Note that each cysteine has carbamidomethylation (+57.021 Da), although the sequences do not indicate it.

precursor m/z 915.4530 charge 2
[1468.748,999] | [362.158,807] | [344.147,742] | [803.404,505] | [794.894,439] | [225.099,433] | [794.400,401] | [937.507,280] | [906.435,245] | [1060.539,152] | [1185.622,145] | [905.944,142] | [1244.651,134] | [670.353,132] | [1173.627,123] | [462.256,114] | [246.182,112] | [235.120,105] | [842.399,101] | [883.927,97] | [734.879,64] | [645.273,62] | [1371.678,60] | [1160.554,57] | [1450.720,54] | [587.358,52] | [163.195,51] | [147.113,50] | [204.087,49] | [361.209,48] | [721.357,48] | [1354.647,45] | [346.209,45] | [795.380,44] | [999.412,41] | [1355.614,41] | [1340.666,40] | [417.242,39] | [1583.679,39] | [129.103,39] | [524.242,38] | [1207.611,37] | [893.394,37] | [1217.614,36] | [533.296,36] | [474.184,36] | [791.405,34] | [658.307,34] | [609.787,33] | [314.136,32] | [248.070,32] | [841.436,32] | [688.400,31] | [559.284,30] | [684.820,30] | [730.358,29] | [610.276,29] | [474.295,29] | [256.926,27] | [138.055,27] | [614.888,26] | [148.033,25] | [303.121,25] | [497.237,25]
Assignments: y1 +K 147.113; y4 +SLD 462.256; y5 +A 533.296; y6 +H 670.353; y9 +PAV 937.507; y11 +FT 1185.622; y13 +AD 1371.678; y14 +P 1468.748; y14++ 734.879; y15++ +H 803.404; b2 +SH 225.099; b3 +H 362.158; b6 +PAD 645.273; b8 +FT 893.394; b11 +PAV 1160.554; b13++ +HA 684.820; b16++ +SLD 842.399; y1-H2O 129.103; y13-NH3 1354.647; y14-H2O 1450.720; y15-H2O++ 794.400; y15-NH3++ 794.894; b3-H2O 344.147; parent-H2O++ 906.435; HP internal 235.120
Sequence: SHHPADFTPAVHASLDK
Probability correct: 0.99
Mods: none | Theoretical neutral mass: 1828.8856 Da | Mass error: +3.2 ppm | Intensity explained: 75% | Bonds covered: 9 of 16 | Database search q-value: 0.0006 | Termini: one end was not made by the enzyme | Residues whose order the peaks leave open: S1-H2, A5-D6, F7-T8, P9-V11, S14-D16

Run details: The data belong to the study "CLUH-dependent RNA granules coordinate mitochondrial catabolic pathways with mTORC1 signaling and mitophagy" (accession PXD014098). Material from Mus musculus was analysed. Experimental condition: material: primary hepatocytes; genotype: liver-specific Cluh knockout. Proteolysis was carried out with trypsin. Acquired on Q Exactive with HCD.